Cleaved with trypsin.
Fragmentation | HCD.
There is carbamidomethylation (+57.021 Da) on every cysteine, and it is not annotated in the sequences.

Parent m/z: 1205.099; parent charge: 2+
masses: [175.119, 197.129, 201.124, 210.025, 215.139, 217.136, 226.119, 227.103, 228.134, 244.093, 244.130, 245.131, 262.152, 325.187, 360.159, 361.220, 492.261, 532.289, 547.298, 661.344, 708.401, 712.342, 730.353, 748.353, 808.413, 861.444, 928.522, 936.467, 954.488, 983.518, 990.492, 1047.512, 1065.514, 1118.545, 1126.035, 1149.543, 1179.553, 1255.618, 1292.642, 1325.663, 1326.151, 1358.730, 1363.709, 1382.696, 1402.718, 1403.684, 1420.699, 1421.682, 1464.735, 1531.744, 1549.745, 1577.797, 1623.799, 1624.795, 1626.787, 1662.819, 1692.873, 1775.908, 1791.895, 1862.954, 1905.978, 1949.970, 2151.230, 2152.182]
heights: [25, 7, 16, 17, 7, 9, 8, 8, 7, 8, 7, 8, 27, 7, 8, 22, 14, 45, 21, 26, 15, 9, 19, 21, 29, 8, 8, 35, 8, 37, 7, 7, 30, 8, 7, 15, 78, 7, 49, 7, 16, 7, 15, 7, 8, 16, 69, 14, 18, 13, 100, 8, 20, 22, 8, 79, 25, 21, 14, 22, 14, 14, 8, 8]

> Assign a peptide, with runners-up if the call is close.
MLNTSSLLEQLNEQFNWVSR, probability 99%

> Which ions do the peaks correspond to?
175.119 = y1+, 201.124 = int SL, 217.136 = a2+, 228.134 = int LN, 244.093 = int NE, 245.131 = b2+, 262.152 = y2+, 361.220 = y3+, 547.298 = y4+, 661.344 = y5+, 730.353 = b7-NH3+, 808.413 = y6+, 936.467 = y7+, 1047.512 = y8-H2O+, 1065.514 = y8+, 1179.553 = y9+, 1292.642 = y10+, 1403.684 = y11-NH3+, 1420.699 = y11+, 1531.744 = y12-H2O+, 1549.745 = y12+, 1662.819 = y13+, 1775.908 = y14+, 1862.954 = y15+, 1949.970 = y16+

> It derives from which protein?
Clusterin (CLU, P10909), residues 352 to 371.